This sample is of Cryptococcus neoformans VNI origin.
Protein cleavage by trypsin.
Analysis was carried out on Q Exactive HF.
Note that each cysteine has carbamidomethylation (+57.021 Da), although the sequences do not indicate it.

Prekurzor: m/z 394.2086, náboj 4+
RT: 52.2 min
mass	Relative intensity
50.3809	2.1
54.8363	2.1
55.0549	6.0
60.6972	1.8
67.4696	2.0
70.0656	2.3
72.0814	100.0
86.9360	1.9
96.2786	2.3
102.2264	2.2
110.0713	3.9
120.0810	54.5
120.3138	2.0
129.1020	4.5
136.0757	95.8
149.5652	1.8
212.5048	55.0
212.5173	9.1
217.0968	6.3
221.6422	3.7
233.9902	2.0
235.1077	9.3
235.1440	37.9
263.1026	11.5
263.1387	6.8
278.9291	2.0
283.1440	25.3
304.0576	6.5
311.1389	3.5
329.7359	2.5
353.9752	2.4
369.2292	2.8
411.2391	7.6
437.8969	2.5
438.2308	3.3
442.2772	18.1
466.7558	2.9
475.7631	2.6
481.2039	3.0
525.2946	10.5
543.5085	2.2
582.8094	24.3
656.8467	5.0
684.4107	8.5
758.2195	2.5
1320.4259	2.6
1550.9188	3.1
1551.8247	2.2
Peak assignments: {"y4": 442.2772, "y4++": 221.6422, "y7": 684.4107, "y8++": 411.2391, "y9++": 475.7631, "y10++": 525.2946, "y11++": 582.8094, "y12+++": 437.8969, "b2": 263.1387, "y9-H2O++": 466.7558, "a2": 235.1440, "int FD-CO": 235.1077, "int FD": 263.1026, "int YF-CO": 283.1440, "int YF": 311.1389, "int DVEH": 481.2039, "imm P": 70.0656, "imm V": 72.0814, "imm H": 110.0713, "imm F": 120.0810, "imm Y": 136.0757, "y12+++ 13C": 438.2308}
Candidate: VYFDVEHGGKPLGR (confidence 99%)
Modifications: none | Chemical formula: C72H108N20O20 | Theoretical neutral mass: 1572.8049 Da | Error: +0.3 ppm | Bonds covered: 7 of 13 | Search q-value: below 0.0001 | Organism: Cryptococcus neoformans | Stretches of unproven order: V1-Y2, G8-K10, P11-R14